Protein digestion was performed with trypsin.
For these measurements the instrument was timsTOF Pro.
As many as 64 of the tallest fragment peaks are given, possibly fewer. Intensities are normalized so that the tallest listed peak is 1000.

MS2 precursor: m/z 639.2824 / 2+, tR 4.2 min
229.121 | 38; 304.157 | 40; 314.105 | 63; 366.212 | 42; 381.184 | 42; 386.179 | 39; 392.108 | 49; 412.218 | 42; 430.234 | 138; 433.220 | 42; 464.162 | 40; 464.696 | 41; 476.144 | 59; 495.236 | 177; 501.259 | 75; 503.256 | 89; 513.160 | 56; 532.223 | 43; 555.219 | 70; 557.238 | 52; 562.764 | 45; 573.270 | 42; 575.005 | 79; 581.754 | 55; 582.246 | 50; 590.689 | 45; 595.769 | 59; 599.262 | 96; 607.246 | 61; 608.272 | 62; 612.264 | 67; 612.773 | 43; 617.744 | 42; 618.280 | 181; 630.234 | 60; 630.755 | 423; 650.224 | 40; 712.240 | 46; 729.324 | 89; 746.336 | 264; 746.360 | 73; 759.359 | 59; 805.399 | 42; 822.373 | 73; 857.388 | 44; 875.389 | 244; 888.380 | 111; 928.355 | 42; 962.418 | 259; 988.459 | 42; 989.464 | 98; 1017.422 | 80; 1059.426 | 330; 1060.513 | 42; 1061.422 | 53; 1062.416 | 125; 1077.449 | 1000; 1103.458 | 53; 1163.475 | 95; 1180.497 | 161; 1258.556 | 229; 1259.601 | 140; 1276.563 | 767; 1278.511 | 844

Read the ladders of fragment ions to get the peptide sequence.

Precursor neutral mass is 1276.550 Da (m/z 639.2824, charge state 2+).

y ladder, read from the C-terminal end, beginning with water plus a proton (19.018):
y2 304.157: +285.139 = perhaps E + R, or V + W (order unknown)
y4 503.256: +199.099 = perhaps A + Q (order unknown)
y5 618.280: +115.024 = D
y6 746.336: +128.056 = Q
y7 875.389: +129.053 = E
y8 962.418: +87.029 = S
y9 1077.449: +115.031 = D
End of the y ladder to MH+: 200.11 = perhaps L/I + S, or T + V (order unknown)

Reading the b ions from the N-terminus, with a proton (1.007) as the start:
b(n) 532.223: +531.216 = an open gap
b(n) 1103.458: +571.235 = an open gap
Subtract the last b ion from the whole peptide (MH+, less water): 156.09 = R

Joining the ladders at b 1103.458 and y 304.157: 129.05 = E

From these steps alone: [gap 200.11]DSEQD[gap 199.099]ER.

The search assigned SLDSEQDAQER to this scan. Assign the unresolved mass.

200.11 Da is SL, whose residues add up to 200.116.
199.099 Da is AQ, whose residues add up to 199.096.
The whole peptide comes to 1276.553 Da, against 1276.550 measured.

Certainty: 0.99
Interpreted peaks:
304.157,y2
503.256,y4
532.223,b5
595.769,y10^2
618.280,y5
729.324,y6-17
746.336,y6
857.388,y7-18
875.389,y7
962.418,y8
1059.426,y9-18
1077.449,y9
1103.458,b10